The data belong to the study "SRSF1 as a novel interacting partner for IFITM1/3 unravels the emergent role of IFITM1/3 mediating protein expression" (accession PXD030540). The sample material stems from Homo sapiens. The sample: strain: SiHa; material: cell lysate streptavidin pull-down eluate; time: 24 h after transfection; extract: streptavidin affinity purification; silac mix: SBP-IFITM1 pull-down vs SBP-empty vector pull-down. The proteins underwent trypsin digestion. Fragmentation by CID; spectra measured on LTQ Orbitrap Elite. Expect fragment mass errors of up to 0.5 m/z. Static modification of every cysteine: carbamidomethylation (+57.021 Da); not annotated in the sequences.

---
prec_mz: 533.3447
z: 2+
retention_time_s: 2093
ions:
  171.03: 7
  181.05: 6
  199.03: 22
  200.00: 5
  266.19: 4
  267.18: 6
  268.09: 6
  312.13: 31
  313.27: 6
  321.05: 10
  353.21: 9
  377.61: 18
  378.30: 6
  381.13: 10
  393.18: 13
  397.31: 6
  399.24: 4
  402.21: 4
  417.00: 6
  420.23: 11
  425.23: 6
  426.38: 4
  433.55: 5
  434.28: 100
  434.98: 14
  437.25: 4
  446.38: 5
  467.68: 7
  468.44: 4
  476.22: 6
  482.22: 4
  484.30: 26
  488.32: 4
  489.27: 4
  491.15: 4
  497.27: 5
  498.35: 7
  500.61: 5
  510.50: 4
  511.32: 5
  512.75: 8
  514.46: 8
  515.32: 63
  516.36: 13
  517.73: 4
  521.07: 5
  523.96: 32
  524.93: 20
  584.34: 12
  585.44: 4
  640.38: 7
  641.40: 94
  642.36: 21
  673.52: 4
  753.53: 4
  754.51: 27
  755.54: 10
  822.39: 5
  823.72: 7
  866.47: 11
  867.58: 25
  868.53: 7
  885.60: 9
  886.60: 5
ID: VVLIGGK[+6.0201]PDR[+6.0201]
Probability correct: 99%
Modified residues: a heavy SILAC label on K7 and a heavy SILAC label on R10
Calculated monoisotopic mass: 1064.6745 Da
Explained intensity: 55%
Source protein: Heterogeneous nuclear ribonucleoprotein K (HNRNPK, P61978)
Organism: Homo sapiens
Stretches of unproven order: G6-K7, P8-D9
Annotated peaks: y3 = 393.18; y5 = 584.34; y6 = 641.40; y7 = 754.51; y8 = 867.58; y8²⁺ = 434.28; y9²⁺ = 484.30; b2 = 199.03; b3 = 312.13; b7 = 673.52; b9 = 885.60; b8-NH3 = 753.53; a4 = 397.31; a6 = 511.32; precursor-H2O²⁺ = 523.96; y5 M+1 = 585.44; y6 M+1 = 642.36; y7 M+1 = 755.54; b9 M+1 = 886.60